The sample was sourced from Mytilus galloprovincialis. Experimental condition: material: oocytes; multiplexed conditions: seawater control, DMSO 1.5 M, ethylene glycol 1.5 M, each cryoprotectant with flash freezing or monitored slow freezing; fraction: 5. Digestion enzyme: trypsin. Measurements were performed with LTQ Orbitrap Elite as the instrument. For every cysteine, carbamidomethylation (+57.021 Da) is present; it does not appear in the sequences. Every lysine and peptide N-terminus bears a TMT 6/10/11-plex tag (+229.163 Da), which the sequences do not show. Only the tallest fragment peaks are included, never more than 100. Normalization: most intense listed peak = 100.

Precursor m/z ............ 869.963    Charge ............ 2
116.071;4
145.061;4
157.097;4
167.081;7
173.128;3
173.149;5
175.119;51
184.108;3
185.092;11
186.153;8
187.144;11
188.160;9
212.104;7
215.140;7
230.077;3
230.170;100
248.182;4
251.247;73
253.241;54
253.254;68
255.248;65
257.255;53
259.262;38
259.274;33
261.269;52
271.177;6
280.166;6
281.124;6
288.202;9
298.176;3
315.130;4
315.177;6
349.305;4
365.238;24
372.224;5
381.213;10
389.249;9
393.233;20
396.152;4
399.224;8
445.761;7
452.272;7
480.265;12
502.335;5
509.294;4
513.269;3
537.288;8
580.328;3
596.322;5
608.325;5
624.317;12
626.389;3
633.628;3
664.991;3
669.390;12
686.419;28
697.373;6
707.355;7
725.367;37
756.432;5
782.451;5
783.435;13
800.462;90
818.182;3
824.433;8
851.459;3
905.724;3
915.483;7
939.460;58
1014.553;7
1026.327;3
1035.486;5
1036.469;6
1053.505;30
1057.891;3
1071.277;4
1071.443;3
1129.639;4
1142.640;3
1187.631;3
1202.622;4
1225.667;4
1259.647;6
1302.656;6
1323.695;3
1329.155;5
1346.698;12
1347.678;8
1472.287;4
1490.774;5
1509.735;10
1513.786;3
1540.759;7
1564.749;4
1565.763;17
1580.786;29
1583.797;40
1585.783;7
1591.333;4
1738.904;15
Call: YSGSTVDNPSLTIR (confidence 99%)
Mods: only the fixed ones; Chemical formula: C72[13C]4H124N19[15N]O26; Matched intensity: 45%; Cleavages seen: 12 of 13; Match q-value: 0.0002; Residues whose order the peaks leave open: P9-S10
Fragment assignments:
ion	m/z
y1	175.119
whole tag	230.170
y2-NH3	271.177
internal-PSL-H2O	280.166
y2	288.202
internal-PSL	298.176
a1	365.238
y3-NH3	372.224
y3	389.249
b1	393.233
internal-PSLT	399.224
a2	452.272
b2	480.265
y4	502.335
a3	509.294
b3	537.288
a4	596.322
b4	624.317
y6-NH3	669.390
y6	686.419
a5	697.373
b5-H2O	707.355
b5	725.367
y7-H2O	782.451
y7-NH3	783.435
y7	800.462
b6	824.433
y8	915.483
b7	939.460
y9	1014.553
b8-H2O	1035.486
b8-NH3	1036.469
b8	1053.505
y12	1259.647
y13	1346.698
precursor	1738.904